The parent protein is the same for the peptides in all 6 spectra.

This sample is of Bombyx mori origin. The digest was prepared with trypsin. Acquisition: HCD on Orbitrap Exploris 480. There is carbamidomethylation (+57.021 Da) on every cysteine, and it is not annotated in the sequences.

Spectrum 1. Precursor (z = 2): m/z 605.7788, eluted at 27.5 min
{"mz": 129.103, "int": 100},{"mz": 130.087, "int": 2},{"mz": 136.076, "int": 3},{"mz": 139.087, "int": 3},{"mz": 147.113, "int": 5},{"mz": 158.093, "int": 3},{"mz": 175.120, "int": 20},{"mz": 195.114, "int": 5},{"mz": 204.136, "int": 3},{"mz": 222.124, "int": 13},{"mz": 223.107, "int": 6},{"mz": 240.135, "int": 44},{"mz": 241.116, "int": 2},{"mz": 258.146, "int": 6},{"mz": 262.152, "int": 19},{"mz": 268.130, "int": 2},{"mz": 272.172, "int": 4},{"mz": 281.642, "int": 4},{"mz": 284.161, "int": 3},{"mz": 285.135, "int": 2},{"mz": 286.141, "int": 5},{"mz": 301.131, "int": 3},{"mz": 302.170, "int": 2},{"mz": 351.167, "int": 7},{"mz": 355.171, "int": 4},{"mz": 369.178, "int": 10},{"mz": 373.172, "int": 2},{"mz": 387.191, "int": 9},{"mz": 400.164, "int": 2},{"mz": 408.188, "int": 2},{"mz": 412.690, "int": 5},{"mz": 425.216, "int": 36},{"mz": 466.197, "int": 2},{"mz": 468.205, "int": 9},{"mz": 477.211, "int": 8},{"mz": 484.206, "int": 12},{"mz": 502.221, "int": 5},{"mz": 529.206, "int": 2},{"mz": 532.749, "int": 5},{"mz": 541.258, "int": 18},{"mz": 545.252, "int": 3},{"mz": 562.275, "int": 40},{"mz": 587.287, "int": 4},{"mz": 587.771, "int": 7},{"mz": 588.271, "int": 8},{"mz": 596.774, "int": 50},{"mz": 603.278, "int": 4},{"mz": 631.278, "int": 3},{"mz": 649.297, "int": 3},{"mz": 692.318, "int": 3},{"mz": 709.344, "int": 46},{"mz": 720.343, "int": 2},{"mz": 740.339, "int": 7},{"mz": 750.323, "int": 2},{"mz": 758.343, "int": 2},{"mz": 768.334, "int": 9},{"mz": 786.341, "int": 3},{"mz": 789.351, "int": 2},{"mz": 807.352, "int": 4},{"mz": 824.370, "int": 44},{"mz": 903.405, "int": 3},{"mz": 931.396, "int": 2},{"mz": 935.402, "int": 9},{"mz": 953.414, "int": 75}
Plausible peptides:
#1 EKEDFHYSR [very high, 99%]
Assigned peaks: imm Y (136.08), y1-NH3 (158.09), y1 (175.12), b2-H2O (240.14), b2-NH3 (241.12), b2 (258.15), y2 (262.15), y4 2+ (281.64), FH internal (285.14), HY internal (301.13), b3-H2O (369.18), KED internal (373.17), b3 (387.19), DFH internal (400.16), y3-NH3 (408.19), y6 2+ (412.69), y3 (425.22), y7-H2O 2+ (468.21), y7 2+ (477.21), b4-H2O (484.21), b4 (502.22), EDFH internal (529.21), y8-NH3 2+ (532.75), y8 2+ (541.26), y4-NH3 (545.25), y4 (562.28), precursor-H2O 2+ (596.77), b5-H2O (631.28), y5-NH3 (692.32), y5 (709.34), b6-H2O (768.33), b6 (786.34), y6-NH3 (807.35), y6 (824.37), b7-H2O (931.40), y7-H2O (935.40), y7 (953.41)

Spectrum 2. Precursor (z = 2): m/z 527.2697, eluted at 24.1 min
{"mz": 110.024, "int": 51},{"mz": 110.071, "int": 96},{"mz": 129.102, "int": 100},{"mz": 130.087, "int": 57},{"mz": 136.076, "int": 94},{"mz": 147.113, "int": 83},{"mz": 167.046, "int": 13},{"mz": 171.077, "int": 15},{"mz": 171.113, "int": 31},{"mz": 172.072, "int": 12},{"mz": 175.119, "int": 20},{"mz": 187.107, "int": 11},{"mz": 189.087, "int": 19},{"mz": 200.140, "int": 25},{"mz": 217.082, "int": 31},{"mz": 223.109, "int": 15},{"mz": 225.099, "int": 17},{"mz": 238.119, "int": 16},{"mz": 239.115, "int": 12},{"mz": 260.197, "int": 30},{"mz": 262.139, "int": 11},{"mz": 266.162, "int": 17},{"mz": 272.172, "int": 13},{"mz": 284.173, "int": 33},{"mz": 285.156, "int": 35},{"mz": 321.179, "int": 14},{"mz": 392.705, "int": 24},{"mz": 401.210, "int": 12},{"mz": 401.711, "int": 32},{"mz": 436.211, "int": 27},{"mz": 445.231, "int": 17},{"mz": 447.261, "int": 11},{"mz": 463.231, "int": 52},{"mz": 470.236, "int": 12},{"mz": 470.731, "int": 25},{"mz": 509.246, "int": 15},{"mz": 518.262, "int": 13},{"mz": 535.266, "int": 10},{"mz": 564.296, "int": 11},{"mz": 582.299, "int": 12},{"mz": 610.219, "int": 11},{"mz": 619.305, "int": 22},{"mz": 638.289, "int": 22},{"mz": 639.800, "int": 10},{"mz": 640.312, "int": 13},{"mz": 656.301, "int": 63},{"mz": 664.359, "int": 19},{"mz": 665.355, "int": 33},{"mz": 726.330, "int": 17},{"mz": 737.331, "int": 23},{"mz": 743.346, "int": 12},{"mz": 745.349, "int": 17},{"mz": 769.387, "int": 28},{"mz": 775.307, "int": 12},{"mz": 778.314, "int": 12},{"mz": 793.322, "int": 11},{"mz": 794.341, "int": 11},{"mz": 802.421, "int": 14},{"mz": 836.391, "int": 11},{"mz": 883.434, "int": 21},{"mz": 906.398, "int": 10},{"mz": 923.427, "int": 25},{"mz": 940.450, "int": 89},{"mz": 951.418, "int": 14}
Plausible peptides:
#1 IGNIENEHK [very high, 99%]
Assigned peaks: imm H (110.07), y1-H2O (129.10), y1-NH3 (130.09), y1 (147.11), b2 (171.11), y2-H2O (266.16), y2 (284.17), b3 (285.16), y8 2+ (470.73), y4-H2O (509.25), precursor-H2O 2+ (518.26), y5-H2O (638.29), y5 (656.30), y6 (769.39), y7 (883.43), y8-NH3 (923.43), y8 (940.45)

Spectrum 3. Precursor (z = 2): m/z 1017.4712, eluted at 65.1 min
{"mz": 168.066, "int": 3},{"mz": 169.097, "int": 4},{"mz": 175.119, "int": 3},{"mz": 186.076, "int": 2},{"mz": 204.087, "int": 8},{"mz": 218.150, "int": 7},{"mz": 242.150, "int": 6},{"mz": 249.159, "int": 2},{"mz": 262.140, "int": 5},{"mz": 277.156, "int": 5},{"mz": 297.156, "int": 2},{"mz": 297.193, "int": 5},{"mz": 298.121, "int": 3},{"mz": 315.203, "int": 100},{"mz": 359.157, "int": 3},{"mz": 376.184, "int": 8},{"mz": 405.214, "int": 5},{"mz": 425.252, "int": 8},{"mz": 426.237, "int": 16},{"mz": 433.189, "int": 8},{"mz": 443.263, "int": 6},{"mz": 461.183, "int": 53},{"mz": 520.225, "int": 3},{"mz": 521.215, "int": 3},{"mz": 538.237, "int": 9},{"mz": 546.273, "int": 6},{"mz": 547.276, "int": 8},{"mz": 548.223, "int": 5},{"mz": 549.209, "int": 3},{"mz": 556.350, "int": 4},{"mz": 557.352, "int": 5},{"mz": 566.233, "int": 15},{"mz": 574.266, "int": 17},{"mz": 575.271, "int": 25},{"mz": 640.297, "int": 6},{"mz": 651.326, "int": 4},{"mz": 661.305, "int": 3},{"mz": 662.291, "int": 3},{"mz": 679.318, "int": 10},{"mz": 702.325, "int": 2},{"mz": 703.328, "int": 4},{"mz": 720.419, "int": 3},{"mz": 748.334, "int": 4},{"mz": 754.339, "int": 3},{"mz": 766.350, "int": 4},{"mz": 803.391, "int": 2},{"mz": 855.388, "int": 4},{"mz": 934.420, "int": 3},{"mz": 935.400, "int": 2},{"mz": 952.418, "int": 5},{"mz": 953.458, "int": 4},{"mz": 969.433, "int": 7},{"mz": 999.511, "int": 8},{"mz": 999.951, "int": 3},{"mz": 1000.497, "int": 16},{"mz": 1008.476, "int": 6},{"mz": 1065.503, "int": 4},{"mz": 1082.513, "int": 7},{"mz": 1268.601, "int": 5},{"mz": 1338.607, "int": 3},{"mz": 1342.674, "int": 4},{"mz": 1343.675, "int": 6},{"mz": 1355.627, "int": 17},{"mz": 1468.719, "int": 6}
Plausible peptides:
#1 EANNHISWLNTNTYNDK [very high, 99%]
Assigned peaks: y2 (262.14), y3-NH3 (359.16), y3 (376.18), a5 (538.24), b5-H2O (548.22), b5-NH3 (549.21), b5 (566.23), y5 (640.30), a6 (651.33), b6-H2O (661.31), b6-NH3 (662.29), b6 (679.32), b7-H2O (748.33), y6 (754.34), b7 (766.35), y13 2+ (803.39), y7 (855.39), b8-H2O (934.42), b8-NH3 (935.40), y8 (969.43), precursor-H2O 2+ (1008.48), y9 (1082.51), y10 (1268.60), y11-NH3 (1338.61), y11 (1355.63), y12 (1468.72)

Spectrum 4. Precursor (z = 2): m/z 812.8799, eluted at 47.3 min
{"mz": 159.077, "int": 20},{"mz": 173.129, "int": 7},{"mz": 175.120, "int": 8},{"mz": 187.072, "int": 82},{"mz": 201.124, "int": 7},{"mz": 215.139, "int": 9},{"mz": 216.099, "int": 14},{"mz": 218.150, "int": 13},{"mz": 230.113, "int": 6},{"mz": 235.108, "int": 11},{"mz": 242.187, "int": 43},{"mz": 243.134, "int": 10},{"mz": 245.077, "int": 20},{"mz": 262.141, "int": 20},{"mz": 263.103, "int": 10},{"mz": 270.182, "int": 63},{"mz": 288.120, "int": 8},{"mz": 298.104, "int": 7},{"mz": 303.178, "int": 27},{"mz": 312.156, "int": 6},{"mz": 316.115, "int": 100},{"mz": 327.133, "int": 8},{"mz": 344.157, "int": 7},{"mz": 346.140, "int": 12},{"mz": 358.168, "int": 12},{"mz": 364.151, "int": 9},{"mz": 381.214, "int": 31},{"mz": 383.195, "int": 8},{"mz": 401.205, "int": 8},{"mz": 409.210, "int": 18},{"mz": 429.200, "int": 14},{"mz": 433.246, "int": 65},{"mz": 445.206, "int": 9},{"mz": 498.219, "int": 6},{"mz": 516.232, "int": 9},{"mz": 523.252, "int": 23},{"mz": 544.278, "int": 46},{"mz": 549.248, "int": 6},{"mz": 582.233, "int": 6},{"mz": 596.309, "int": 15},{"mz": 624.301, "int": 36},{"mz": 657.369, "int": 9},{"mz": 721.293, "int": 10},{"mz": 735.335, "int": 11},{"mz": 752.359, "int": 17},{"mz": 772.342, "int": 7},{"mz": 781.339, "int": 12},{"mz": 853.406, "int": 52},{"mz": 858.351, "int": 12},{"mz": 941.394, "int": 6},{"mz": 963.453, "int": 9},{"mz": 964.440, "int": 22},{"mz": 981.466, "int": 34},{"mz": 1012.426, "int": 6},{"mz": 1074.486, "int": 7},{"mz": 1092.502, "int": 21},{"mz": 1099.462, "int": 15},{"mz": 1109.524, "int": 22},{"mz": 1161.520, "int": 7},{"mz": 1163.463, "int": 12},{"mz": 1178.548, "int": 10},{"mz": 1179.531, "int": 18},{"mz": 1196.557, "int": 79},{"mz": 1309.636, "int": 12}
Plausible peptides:
#1 ADELSQQTQTNFDK [very high, 99%]
Assigned peaks: a2 (159.08), LS-CO internal (173.13), b2 (187.07), LS internal (201.12), EL-CO internal (215.14), SQ internal (216.10), QT internal (230.11), FD-CO internal (235.11), EL internal (243.13), DE internal (245.08), y2 (262.14), FD internal (263.10), a3 (288.12), b3-H2O (298.10), b3 (316.12), SQQ internal (344.16), a4 (401.21), y3 (409.21), b4 (429.20), SQQT internal (445.21), b5-H2O (498.22), b5 (516.23), y4 (523.25), y5 (624.30), y6-NH3 (735.34), y6 (752.36), b7 (772.34), y7 (853.41), y8-H2O (963.45), y8-NH3 (964.44), y8 (981.47), y9-NH3 (1092.50), y9 (1109.52), y10-H2O (1178.55), y10-NH3 (1179.53), y10 (1196.56), y11 (1309.64)

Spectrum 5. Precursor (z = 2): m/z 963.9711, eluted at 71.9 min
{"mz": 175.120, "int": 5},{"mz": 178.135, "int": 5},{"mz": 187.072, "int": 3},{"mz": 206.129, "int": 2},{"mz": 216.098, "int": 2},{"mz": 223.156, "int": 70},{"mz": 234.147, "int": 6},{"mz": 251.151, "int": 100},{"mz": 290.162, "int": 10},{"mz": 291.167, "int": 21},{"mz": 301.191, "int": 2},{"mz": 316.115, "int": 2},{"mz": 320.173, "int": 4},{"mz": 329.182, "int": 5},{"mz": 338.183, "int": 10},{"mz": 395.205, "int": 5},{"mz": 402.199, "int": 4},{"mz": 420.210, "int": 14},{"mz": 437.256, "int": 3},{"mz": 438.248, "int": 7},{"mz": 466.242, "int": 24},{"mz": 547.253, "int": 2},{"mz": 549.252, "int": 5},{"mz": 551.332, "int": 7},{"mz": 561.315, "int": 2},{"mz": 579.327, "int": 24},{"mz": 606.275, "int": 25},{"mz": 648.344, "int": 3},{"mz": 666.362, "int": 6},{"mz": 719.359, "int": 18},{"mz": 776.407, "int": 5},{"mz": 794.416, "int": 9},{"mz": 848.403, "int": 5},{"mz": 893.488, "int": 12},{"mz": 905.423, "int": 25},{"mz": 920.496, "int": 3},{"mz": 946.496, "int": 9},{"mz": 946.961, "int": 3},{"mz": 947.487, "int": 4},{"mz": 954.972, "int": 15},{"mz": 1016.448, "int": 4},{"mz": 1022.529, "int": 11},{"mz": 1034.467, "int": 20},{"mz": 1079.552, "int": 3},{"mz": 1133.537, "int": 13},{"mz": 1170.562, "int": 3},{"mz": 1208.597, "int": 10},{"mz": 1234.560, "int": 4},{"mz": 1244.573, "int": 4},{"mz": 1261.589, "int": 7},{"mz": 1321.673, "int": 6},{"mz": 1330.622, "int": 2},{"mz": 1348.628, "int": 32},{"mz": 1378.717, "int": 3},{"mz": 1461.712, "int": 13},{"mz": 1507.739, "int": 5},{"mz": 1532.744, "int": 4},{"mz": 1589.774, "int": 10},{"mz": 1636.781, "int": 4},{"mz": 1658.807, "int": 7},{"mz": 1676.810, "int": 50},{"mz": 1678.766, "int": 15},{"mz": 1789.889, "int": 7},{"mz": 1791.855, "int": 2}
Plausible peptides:
#1 HLSGAISQVEGELGEEGSK [very high, 99%]
Assigned peaks: EG internal (187.07), SQ internal (216.10), a2 (223.16), y2 (234.15), b2 (251.15), y3 (291.17), EGE internal (316.12), b3-H2O (320.17), ISQ internal (329.18), b3 (338.18), b4 (395.21), y4-H2O (402.20), y4 (420.21), a5 (438.25), b5 (466.24), y5 (549.25), a6 (551.33), b6-H2O (561.32), b6 (579.33), y6 (606.28), b7-H2O (648.34), b7 (666.36), y7 (719.36), b8-H2O (776.41), b8 (794.42), y8 (848.40), b9 (893.49), y9 (905.42), precursor-H2O 2+ (954.97), y10-H2O (1016.45), b10 (1022.53), y10 (1034.47), b11 (1079.55), y11 (1133.54), b12 (1208.60), y12-NH3 (1244.57), y12 (1261.59), b13 (1321.67), y13-H2O (1330.62), y13 (1348.63), y14 (1461.71), b15 (1507.74), y15 (1532.74), y16 (1589.77), b16 (1636.78), y17 (1676.81), y18 (1789.89)

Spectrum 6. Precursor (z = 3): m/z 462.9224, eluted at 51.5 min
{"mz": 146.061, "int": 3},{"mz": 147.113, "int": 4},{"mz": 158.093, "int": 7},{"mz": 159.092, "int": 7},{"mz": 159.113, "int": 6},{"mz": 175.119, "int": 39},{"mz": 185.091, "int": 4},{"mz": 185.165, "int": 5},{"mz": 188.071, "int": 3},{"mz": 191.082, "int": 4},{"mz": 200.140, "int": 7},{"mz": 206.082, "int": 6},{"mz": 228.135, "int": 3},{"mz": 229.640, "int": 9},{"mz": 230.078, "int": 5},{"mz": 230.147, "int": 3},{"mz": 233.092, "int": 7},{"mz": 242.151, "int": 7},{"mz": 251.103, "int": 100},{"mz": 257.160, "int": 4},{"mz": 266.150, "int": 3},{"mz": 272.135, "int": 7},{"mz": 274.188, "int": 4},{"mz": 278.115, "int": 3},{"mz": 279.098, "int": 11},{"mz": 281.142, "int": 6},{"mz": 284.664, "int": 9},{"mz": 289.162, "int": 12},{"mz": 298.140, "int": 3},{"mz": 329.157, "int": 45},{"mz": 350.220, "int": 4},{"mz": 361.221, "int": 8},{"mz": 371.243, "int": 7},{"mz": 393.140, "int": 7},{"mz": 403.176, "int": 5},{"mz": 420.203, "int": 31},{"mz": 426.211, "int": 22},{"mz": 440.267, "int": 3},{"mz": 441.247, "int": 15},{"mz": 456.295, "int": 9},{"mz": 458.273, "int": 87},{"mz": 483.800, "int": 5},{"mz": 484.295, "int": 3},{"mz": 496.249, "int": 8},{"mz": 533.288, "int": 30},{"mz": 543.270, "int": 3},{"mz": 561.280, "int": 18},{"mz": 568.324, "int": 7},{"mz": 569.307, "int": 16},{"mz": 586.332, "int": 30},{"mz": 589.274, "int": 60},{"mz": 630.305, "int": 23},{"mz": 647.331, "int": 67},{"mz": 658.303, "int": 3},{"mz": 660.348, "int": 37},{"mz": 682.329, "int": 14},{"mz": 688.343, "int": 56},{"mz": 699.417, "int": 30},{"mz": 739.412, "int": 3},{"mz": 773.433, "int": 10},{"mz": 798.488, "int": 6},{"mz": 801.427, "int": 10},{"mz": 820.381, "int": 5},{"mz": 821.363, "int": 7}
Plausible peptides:
#1 RGDPYVIQPSVR [very high, 99%]
Assigned peaks: y1-NH3 (158.09), y1 (175.12), PS internal (185.09), y4 2+ (229.64), IQ internal (242.15), y2-NH3 (257.16), y2 (274.19), y5-H2O 2+ (284.66), b3 (329.16), y3 (361.22), b4 (426.21), y4-H2O (440.27), y4-NH3 (441.25), y4 (458.27), a5 (561.28), y5-H2O (568.32), y5-NH3 (569.31), y5 (586.33), b5 (589.27), a6 (660.35), b6 (688.34), y6 (699.42), a7 (773.43), y7 (798.49), b7 (801.43)

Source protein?
Uncharacterized protein (A0A8R2M5H8).

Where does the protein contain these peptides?
EKEDFHYSR (23-31), HLSGAISQVEGELGEEGSK (67-85), RGDPYVIQPSVR (363-374), ADELSQQTQTNFDK (606-619), EANNHISWLNTNTYNDK (755-771), IGNIENEHK (1058-1066).

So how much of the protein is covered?
Sequence coverage: 80/1151 residues, 7%.